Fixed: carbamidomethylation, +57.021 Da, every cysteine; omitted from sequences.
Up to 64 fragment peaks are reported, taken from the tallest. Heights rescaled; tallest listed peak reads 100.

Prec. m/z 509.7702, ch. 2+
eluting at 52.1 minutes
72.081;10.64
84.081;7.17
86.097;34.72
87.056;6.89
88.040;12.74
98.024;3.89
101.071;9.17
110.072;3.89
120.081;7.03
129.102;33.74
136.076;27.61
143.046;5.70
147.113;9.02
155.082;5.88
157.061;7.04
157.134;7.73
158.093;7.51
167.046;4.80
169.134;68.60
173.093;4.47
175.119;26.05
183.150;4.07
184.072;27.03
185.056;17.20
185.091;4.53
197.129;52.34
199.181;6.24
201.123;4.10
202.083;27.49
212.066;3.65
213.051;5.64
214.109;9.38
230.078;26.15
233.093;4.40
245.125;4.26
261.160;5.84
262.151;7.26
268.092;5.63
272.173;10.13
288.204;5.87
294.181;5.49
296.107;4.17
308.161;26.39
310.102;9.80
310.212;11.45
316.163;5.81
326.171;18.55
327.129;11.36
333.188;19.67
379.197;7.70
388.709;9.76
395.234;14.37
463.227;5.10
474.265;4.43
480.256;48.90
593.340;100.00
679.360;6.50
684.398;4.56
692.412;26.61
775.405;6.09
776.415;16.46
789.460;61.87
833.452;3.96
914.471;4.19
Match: NDPVLFASR, probability 0.99
Mods: none; Monoisotopic mass: 1017.5243 Da; Mass error: +1.5 ppm; Share of listed intensity explained: 64%; Backbone bonds with an ion: 7 of 8; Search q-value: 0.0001; Precursor neutral mass: 1017.526 Da
Fragment ions:
72.081;10.64 "imm V"
84.081;7.17 "unassigned"
86.097;34.72 "imm L/I"
87.056;6.89 "a1"
88.040;12.74 "imm D"
98.024;3.89 "unassigned"
101.071;9.17 "unassigned"
110.072;3.89 "unassigned"
120.081;7.03 "imm F"
129.102;33.74 "unassigned"
136.076;27.61 "unassigned"
143.046;5.70 "unassigned"
147.113;9.02 "unassigned"
155.082;5.88 "unassigned"
157.061;7.04 "unassigned"
157.134;7.73 "unassigned"
158.093;7.51 "y1-NH3"
167.046;4.80 "unassigned"
169.134;68.60 "PV-CO internal"
173.093;4.47 "unassigned"
175.119;26.05 "y1"
183.150;4.07 "unassigned"
184.072;27.03 "unassigned"
185.056;17.20 "unassigned"
185.091;4.53 "unassigned"
197.129;52.34 "PV internal"
199.181;6.24 "unassigned"
201.123;4.10 "unassigned"
202.083;27.49 "a2"
212.066;3.65 "b2-H2O"
213.051;5.64 "b2-NH3"
214.109;9.38 "unassigned"
230.078;26.15 "b2"
233.093;4.40 "unassigned"
245.125;4.26 "y2-NH3"
261.160;5.84 "LF internal"
262.151;7.26 "y2"
268.092;5.63 "unassigned"
272.173;10.13 "unassigned"
288.204;5.87 "unassigned"
294.181;5.49 "unassigned"
296.107;4.17 "unassigned"
308.161;26.39 "unassigned"
310.102;9.80 "b3-NH3"
310.212;11.45 "PVL internal"
316.163;5.81 "y3-NH3"
326.171;18.55 "unassigned"
327.129;11.36 "b3"
333.188;19.67 "y3"
379.197;7.70 "unassigned"
388.709;9.76 "unassigned"
395.234;14.37 "y7^2"
463.227;5.10 "y4-NH3"
474.265;4.43 "unassigned"
480.256;48.90 "y4"
593.340;100.00 "y5"
679.360;6.50 "unassigned"
684.398;4.56 "unassigned"
692.412;26.61 "y6"
775.405;6.09 "unassigned"
776.415;16.46 "unassigned"
789.460;61.87 "y7"
833.452;3.96 "unassigned"
914.471;4.19 "unassigned"

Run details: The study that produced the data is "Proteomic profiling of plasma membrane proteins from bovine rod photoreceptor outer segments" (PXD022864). The study covers Bos taurus and Mus musculus. Conditions of this sample: material: retina serial section; section number: 3. Proteins were proteolysed with trypsin. Instrument and fragmentation method: Q Exactive HF, HCD.